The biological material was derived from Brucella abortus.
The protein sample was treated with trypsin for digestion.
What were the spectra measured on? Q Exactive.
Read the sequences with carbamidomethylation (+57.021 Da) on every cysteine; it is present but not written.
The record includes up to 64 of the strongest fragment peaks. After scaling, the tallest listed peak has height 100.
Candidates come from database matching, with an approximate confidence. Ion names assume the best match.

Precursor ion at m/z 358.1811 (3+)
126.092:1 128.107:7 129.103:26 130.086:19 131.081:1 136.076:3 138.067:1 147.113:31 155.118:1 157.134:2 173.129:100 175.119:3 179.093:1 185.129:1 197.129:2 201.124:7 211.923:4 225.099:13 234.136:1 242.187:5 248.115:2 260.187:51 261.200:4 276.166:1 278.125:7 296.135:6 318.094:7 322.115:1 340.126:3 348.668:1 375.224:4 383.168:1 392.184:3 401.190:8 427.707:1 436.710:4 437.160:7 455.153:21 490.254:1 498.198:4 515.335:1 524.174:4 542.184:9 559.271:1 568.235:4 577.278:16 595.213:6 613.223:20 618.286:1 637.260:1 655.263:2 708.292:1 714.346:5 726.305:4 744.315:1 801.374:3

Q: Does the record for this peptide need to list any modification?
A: Nope.

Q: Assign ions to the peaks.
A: 147.113 (y1 +K) | 375.224 (y3 +DL) | 490.254 (y4 +D) | 577.278 (y5 +S) | 714.346 (y6 +H) | 801.374 (y7 +S) | 401.190 (y7++) | 436.710 (y8++ +A) | 201.124 (b2 +SL) | 129.103 (y1-H2O) | 130.086 (y1-NH3) | 242.187 (y2-H2O) | 559.271 (y5-H2O) | 348.668 (y6-H2O++) | 392.184 (y7-H2O++) | 427.707 (y8-H2O++) | 173.129 (a2) | 157.134 (internal LA-CO) | 185.129 (internal LA) | 225.099 (internal SH) | 278.125 (internal ASH-H2O) | 296.135 (internal ASH) | 318.094 (internal SDD) | 322.115 (internal HSD-H2O) | 340.126 (internal HSD) | 383.168 (internal ASHS) | 455.153 (internal HSDD)

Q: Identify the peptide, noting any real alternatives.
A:
#1 SLASHSDDLK [99%]

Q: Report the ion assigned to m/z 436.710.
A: The peak at m/z 436.710 comes from y8++, that is, the last 8 residues (ASHSDDLK), charge 2+.

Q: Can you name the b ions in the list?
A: b2.

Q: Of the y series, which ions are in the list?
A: y1, y3, y4, y5, y6, y7 and y8.